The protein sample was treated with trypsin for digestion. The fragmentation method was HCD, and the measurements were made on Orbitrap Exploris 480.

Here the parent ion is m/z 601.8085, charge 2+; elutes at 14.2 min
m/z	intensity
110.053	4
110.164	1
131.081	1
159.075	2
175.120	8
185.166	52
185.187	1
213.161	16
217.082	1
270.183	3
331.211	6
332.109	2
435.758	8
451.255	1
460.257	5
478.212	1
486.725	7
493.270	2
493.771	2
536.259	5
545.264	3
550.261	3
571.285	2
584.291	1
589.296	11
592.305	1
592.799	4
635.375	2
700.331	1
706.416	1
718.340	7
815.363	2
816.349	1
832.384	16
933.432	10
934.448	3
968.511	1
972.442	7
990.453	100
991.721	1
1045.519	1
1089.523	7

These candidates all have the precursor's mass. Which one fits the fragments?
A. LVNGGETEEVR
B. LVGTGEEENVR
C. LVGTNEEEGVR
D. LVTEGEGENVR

The answer is C, LVGTNEEEGVR. Matches among the b and y ions: 5 for A, 9 for B, 12 for C and 6 for D.

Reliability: secure, 99%
Interpreted peaks: 131.081 [GT-CO internal], 159.075 [GT internal], 175.120 [y1], 185.166 [a2], 213.161 [b2], 270.183 [b3], 331.211 [y3], 460.257 [y4], 486.725 [y9-H2O++], 536.259 [y10-H2O++], 545.264 [y10++], 571.285 [y5-H2O], 589.296 [y5], 592.799 [precursor-H2O++], 700.331 [y6-H2O], 718.340 [y6], 815.363 [y7-NH3], 832.384 [y7], 933.432 [y8], 972.442 [y9-H2O], 990.453 [y9], 1089.523 [y10]